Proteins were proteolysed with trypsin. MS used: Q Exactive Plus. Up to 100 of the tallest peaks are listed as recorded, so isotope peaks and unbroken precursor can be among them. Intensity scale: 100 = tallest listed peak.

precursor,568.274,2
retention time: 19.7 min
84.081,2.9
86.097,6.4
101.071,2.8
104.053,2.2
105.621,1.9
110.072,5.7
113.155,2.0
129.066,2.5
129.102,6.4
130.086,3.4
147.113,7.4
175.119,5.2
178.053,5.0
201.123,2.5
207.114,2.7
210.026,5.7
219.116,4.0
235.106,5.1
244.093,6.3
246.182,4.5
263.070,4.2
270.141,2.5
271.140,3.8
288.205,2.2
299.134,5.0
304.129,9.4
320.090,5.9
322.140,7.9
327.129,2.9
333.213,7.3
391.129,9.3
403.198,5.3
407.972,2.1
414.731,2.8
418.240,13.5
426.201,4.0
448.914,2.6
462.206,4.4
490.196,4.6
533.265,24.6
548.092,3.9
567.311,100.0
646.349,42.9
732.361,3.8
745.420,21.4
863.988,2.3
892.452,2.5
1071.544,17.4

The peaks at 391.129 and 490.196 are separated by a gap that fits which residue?
The residue matching the gap of 99.067 is valine (V), residue mass 99.068.

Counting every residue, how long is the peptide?
Residues: 11.

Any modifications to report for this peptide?
Yes, this peptide carries oxidation on M4.

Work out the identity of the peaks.
y1 +R	175.119
y4 +GSV	418.240
y5 +D	533.265
y6 +I	646.349
y7 +V	745.420
y8 +M[+15.9949]	892.452
b2 +AG	129.066
b3 +D	244.093
b4 +M[+15.9949]	391.129
b5 +V	490.196
b4-64	327.129
b5-64	426.201
a2	101.071
DM[+15.9949] internal	263.070
GDM[+15.9949] internal	320.090
L/I immonium	86.097
M immonium	104.053

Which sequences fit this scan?
AGDM[+15.9949]VIDGSVR (very high)

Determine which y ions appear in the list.
y1, y4, y5, y6, y7 and y8.

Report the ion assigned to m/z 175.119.
m/z 175.119: y1, the last residue (R), charge 1+.

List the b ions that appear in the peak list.
b2, b3, b4 and b5.